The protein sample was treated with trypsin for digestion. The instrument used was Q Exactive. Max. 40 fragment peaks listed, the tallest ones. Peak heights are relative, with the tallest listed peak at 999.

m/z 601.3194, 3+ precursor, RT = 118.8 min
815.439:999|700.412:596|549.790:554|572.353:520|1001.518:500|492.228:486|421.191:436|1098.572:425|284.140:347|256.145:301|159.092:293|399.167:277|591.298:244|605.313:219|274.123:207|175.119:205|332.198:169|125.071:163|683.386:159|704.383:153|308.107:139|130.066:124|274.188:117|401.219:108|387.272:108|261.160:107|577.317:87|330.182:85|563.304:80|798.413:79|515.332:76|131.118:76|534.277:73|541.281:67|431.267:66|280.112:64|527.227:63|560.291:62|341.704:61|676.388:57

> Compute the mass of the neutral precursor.
A neutral mass of 1800.936 Da follows from (m/z − 1.00728) × 3.

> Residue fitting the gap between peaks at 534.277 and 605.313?
The gap comes to 71.036. The residue that fits is alanine (A), residue mass 71.037.

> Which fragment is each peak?
175.119 is y1 +R | 274.188 is y2 +V | 387.272 is y3 +I | 515.332 is y4 +Q | 572.353 is y5 +G | 700.412 is y6 +Q | 815.439 is y7 +D | 1001.518 is y8 +W | 1098.572 is y9 +P | 549.790 is y9++ | 274.123 is b2 +IC(+57.02) | 421.191 is b3 +F | 534.277 is b4 +L | 605.313 is b5 +A | 704.383 is b6 +V | 683.386 is y6-NH3 | 798.413 is y7-NH3 | 541.281 is y9-NH3++ | 577.317 is a5 | 676.388 is a6 | 256.145 is internal PW-CO | 261.160 is internal FL | 280.112 is internal C(+57.02)F-CO | 284.140 is internal PW | 308.107 is internal C(+57.02)F | 332.198 is internal FLA | 399.167 is internal PWD | 431.267 is internal FLAV | 492.228 is internal C(+57.02)FLA | 527.227 is internal PWDQ | 159.092 is Imm-W

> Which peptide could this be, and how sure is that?
IC(+57.02)FLAVPWDQGQIVR
Match confidence: 99%

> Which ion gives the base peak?
For m/z 815.439, the assignment is y7: the last 7 residues (DQGQIVR), charge 1+.

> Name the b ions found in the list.
b2, b3, b4, b5 and b6.